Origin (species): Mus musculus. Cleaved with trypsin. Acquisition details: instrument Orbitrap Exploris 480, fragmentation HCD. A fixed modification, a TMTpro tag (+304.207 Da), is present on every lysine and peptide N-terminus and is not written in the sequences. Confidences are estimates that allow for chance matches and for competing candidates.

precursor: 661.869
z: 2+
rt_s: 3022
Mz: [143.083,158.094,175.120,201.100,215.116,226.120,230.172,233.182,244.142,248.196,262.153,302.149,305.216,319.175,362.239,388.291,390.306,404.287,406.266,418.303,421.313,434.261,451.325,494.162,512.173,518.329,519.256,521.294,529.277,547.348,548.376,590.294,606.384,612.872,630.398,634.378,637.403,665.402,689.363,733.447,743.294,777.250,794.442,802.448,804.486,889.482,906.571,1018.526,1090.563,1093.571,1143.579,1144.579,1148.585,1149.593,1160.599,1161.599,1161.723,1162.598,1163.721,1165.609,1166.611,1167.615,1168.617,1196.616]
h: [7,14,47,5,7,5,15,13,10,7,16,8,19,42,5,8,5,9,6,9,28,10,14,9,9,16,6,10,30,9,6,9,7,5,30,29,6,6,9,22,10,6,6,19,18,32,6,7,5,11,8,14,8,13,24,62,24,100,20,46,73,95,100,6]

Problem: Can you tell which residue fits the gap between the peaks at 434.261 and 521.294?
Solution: The spacing comes out at 87.033. That corresponds to serine (S), residue mass 87.032.

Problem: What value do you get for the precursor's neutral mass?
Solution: Using (m/z − 1.00728) × 2, the mass is 1321.723 Da.

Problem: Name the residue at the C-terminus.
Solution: Arginine [R].

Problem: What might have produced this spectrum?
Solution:
1) ESLVAAESGR | very high

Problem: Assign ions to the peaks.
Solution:
y1-17 158.094
y1 175.120
y2-17 215.116
y3-17 302.149
whole tag 305.216
y3 319.175
a1 406.266
b1 434.261
y5 519.256
b2 521.294
y6 590.294
a3 606.384
b3 634.378
y7 689.363
b4 733.447
y8 802.448
b5 804.486
y9 889.482

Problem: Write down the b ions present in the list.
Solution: b1, b2, b3, b4 and b5.

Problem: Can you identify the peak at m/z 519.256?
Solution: m/z 519.256 represents y5, namely the last 5 residues (AESGR), charge 1+.

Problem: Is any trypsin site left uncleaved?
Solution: The peptide contains none.